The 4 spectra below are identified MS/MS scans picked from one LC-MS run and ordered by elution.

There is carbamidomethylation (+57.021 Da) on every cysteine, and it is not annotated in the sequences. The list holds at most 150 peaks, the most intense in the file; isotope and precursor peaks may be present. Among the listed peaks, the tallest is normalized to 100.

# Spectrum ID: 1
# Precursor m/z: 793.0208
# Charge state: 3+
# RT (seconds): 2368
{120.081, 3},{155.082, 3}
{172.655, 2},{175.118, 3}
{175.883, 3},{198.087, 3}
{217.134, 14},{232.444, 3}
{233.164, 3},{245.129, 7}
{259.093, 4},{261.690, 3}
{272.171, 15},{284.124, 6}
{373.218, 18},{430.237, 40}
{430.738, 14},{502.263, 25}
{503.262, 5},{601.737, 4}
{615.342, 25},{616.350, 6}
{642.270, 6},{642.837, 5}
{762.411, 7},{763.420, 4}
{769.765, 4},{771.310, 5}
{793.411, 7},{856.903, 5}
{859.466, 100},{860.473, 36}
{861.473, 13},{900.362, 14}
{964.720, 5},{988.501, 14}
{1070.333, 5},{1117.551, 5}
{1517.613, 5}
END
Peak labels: y1+ +R 175.118, y2+ +P 272.171, y3+ +T 373.218, y4+ +E 502.263, y5+ +I 615.342, y6+ +F 762.411, y7+ +P 859.466, y7++ 430.237, y8+ +E 988.501, y9+ +E 1117.551, b2+ +PG 155.082, b3+ +E 284.124, b6+ +TQE 642.270, b7+ +E 771.310, b8+ +E 900.362, internal PF-CO 217.134, internal PF 245.129, internal EE 259.093, Imm-F 120.081, y7++ M+1 430.738, y4+ M+1 503.262, y5+ M+1 616.350, y6+ M+1 763.420, y7+ M+1 860.473, y7+ M+2 861.473
Proposed sequence: PGETQEEETNSGEEPFIETPR at M+1 (probable, 90%)
Modified residues: none | Elemental formula: C99H150N26O42 | From protein: Beclin-1 (BECN1, Q14457) | Protein positions: 54-74 | Residues whose order the peaks leave open: P1-G2, T4-E6, T9-G12

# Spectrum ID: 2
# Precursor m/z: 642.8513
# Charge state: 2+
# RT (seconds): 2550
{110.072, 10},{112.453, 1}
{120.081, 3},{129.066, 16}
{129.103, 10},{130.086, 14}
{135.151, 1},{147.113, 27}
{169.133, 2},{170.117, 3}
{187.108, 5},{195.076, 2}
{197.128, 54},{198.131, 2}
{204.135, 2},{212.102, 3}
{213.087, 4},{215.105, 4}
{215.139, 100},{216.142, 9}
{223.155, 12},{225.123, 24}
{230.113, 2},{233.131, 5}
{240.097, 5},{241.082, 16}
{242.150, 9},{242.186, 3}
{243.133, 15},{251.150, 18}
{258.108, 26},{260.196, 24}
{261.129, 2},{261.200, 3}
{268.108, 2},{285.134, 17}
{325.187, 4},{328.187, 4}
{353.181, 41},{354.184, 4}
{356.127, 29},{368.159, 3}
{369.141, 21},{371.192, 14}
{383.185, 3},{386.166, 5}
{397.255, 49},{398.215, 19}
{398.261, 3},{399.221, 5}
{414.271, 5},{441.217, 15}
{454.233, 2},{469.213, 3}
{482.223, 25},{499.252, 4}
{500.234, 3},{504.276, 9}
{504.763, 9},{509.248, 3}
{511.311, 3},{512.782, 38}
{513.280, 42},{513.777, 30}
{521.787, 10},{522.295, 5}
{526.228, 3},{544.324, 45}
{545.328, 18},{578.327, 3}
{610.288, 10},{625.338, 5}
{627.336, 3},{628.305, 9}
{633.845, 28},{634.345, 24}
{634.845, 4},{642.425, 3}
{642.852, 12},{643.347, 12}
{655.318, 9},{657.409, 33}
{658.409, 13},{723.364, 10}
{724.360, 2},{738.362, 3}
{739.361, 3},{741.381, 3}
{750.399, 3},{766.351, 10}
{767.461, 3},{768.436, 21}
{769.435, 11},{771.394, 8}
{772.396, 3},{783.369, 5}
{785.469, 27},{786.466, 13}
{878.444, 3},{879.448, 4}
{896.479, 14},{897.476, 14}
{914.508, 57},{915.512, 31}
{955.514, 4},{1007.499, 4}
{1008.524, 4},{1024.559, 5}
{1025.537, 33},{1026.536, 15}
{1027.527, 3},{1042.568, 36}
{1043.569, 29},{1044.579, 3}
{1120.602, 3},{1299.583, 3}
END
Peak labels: y1+ +K 147.113, y2+ +I 260.196, y3+ +H 397.255, y4+ +F 544.324, y5+ +L 657.409, y6+ +Q 785.469, y7+ +E 914.508, y8+ +Q 1042.568, y8++ 521.787, y9++ +I 578.327, b2+ +EI 243.133, b3+ +Q 371.192, b4+ +E 500.234, b6+ +QL 741.381, y1-H2O+ 129.103, y1-NH3+ 130.086, y2-H2O+ 242.186, y6-NH3+ 768.436, y8-H2O+ 1024.559, y8-NH3+ 1025.537, y8-H2O++ 512.782, b2-H2O+ 225.123, b3-H2O+ 353.181, b4-H2O+ 482.223, b5-H2O+ 610.288, b6-H2O+ 723.364, b8-H2O+ 1007.499, a2+ 215.139, parent-H2O++ 633.845, parent++ 642.852, internal HI-CO 223.155, internal QE-CO 230.113, internal QE-H2O 240.097, internal IQ 242.150, internal HI 251.150, internal QE 258.108, internal FH 285.134, internal QEQ-H2O 368.159, internal QEQ 386.166, internal LFH 398.215, internal IQEQ 499.252, Imm-H 110.072, Imm-F 120.081, a2+ M+1 216.142, y2+ M+1 261.200, b3-H2O+ M+1 354.184, y3+ M+1 398.261, internal LFH M+1 399.221, y8-H2O++ M+1 513.280, y8-H2O++ M+2 513.777, y4+ M+1 545.328, parent-H2O++ M+1 634.345, parent-H2O++ M+2 634.845, y5+ M+1 658.409, y6-NH3+ M+1 769.435, y6+ M+1 786.466, y7+ M+1 915.512, y8-NH3+ M+1 1026.536, y8+ M+1 1043.569, y8+ M+2 1044.579
Proposed sequence: EIQEQLFHIK (secure, 99%)
Modified residues: none | Elemental formula: C59H93N15O17 | From protein: Protein associated with UVRAG as autophagy enhancer (RUBCNL, Q9H714) | Protein positions: 524-533 | Residues whose order the peaks leave open: none

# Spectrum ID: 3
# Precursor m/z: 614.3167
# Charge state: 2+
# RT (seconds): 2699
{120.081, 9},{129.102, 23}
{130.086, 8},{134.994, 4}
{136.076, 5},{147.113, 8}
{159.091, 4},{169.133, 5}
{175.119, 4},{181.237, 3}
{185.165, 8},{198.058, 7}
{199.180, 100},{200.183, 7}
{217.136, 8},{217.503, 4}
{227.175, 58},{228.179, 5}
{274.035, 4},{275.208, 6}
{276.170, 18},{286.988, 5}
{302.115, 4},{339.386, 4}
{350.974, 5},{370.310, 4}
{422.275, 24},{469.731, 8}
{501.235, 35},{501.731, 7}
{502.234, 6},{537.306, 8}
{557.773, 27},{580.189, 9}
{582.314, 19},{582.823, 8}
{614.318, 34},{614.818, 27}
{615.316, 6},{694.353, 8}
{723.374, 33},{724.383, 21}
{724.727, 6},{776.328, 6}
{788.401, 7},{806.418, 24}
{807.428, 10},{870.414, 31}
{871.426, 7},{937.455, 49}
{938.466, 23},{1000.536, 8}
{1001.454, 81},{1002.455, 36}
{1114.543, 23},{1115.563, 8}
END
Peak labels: y1+ +K 147.113, y2+ +K 275.208, y3+ +F 422.275, y4+ +D 537.306, y5+ +W 723.374, y6+ +M(+15.99) 870.414, y7+ +M 1001.454, y7++ 501.235, y8+ +L 1114.543, y8++ 557.773, b2+ +IL 227.175, y1-H2O+ 129.102, y1-NH3+ 130.086, y6-CH4SO+ 806.418, y7-CH4SO+ 937.455, a2+ 199.180, parent-CH4SO++ 582.314, parent++ 614.318, internal FK 276.170, internal WD 302.115, internal MM(+15.99)WD 580.189, Imm-F 120.081, Imm-W 159.091, a2+ M+1 200.183, b2+ M+1 228.179, parent++ M+1 614.818, parent++ M+2 615.316, y5+ M+1 724.383, y6-CH4SO+ M+1 807.428, y7-CH4SO+ M+1 938.466, y7+ M+1 1002.455
Proposed sequence: ILMM(+15.99)WDFKK (secure, 99%)
Modified residues: oxidation on M4 | Elemental formula: C58H90N12O13S2 | From protein: Protein associated with UVRAG as autophagy enhancer (RUBCNL, Q9H714) | Protein positions: 475-483 | Residues whose order the peaks leave open: none

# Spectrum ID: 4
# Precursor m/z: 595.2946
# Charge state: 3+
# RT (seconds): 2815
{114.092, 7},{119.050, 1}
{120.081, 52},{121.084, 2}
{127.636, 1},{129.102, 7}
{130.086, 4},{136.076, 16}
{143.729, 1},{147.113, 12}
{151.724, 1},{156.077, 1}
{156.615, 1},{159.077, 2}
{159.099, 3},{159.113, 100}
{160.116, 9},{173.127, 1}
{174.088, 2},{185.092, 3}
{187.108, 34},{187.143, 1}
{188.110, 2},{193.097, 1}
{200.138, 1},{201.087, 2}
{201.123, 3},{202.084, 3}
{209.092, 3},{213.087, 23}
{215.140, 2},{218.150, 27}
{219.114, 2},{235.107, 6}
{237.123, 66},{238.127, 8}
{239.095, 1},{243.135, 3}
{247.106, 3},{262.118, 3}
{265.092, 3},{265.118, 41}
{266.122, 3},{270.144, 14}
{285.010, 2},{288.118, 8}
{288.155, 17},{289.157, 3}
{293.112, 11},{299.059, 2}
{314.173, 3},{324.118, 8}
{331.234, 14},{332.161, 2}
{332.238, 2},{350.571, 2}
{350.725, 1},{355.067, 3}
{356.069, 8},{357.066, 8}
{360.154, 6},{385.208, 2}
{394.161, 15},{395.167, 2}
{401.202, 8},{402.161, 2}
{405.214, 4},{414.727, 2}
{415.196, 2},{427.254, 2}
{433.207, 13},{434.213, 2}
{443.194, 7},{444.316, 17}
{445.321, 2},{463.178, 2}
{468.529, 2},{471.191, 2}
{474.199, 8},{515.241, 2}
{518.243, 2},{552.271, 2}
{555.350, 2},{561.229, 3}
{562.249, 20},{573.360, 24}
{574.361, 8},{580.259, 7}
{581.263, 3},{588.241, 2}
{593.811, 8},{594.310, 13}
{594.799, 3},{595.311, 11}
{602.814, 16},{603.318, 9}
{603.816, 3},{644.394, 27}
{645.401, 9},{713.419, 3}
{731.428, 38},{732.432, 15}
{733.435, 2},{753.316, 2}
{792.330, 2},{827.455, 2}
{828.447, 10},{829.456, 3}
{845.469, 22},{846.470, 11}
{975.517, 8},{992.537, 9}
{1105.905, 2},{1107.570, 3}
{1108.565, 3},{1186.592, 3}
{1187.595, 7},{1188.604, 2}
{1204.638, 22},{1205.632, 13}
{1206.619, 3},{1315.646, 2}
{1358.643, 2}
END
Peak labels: y1+ +K 147.113, y2+ +A 218.150, y3+ +L 331.234, y4+ +L 444.316, y5+ +E 573.360, y6+ +A 644.394, y7+ +S 731.428, y8+ +N 845.469, y9+ +F 992.537, y10+ +D 1107.570, y11++ +P 602.814, b2+ +SV 187.108, b3+ +T 288.155, b5+ +YE 580.259, b7+ +PD 792.330, y1-H2O+ 129.102, y1-NH3+ 130.086, y2-H2O+ 200.138, y2-NH3+ 201.123, y5-H2O+ 555.350, y7-H2O+ 713.419, y8-H2O+ 827.455, y8-NH3+ 828.447, y8-NH3++ 414.727, y9-NH3+ 975.517, y11-H2O+ 1186.592, y11-NH3+ 1187.595, y12-H2O+ 1315.646, b3-H2O+ 270.144, b4-H2O+ 433.207, b5-H2O+ 562.249, a2+ 159.113, internal SA 159.077, internal NS-CO 174.088, internal PD-CO 185.092, internal AE 201.087, internal NS 202.084, internal PD 213.087, internal EL-CO 215.140, internal TY-CO 237.123, internal EL 243.135, internal TY-H2O 247.106, internal FN 262.118, internal TY 265.118, internal SAE 288.118, internal YE 293.112, internal AEL 314.173, internal PDF 360.154, internal TYE 394.161, internal SAEL 401.202, internal NSAE 402.161, internal AELL 427.254, internal PDFN 474.199, internal PDFNS 561.229, Imm-F 120.081, Imm-Y 136.076, Imm-F M+1 121.084, a2+ M+1 160.116, b2+ M+1 188.110, internal TY-CO M+1 238.127, internal TY M+1 266.122, b3+ M+1 289.157, y3+ M+1 332.238, internal TYE M+1 395.167, b4-H2O+ M+1 434.213, y4+ M+1 445.321, y5+ M+1 574.361, b5+ M+1 581.263, y11++ M+1 603.318, y11++ M+2 603.816, y6+ M+1 645.401, y7+ M+1 732.432, y7+ M+2 733.435, y8-NH3+ M+1 829.456, y8+ M+1 846.470, y10+ M+1 1108.565, y11-NH3+ M+1 1188.604
Proposed sequence: SVTYEPDFNSAELLAK (secure, 99%)
Modified residues: none | Elemental formula: C80H122N18O28 | From protein: Protein associated with UVRAG as autophagy enhancer (RUBCNL, Q9H714) | Protein positions: 329-344 | Residues whose order the peaks leave open: S1-V2, Y4-E5

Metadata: The sample was sourced from Homo sapiens. enzyme=trypsin. Fragmentation mode: HCD.